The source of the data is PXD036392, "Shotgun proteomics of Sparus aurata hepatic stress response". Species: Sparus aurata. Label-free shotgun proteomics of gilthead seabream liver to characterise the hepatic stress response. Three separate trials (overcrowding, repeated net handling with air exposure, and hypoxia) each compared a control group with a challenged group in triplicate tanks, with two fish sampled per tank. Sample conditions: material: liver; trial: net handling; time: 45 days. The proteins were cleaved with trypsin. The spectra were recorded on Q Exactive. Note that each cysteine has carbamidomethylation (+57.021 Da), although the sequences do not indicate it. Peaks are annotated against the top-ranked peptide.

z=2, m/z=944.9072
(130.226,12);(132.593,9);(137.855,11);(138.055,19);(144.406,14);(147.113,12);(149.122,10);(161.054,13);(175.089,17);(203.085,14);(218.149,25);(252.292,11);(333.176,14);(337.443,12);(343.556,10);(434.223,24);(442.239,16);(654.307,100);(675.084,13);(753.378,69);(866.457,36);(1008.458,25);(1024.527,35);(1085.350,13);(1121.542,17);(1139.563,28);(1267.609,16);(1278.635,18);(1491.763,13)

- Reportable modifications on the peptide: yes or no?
  No, none to report.

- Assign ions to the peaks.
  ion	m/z
y1 +K	147.113
y2 +A	218.149
y3 +D	333.176
y4 +T	434.223
y6 +GY	654.307
y7 +V	753.378
y8 +I	866.457
y10 +SA	1024.527
y11 +D	1139.563
y12 +Q	1267.609
b2 +MA	203.085
y11-H2O	1121.542
a2	175.089

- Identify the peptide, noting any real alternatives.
  MADGSCQDSAIVGYTDAK, secure, 99%

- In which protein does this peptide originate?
  Profilin (PFN2, A0A671ULN2), residues 11 to 28.

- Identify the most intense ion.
  Ion: y6. m/z: 654.307. Corresponds to the last 6 residues (GYTDAK), charge 1+.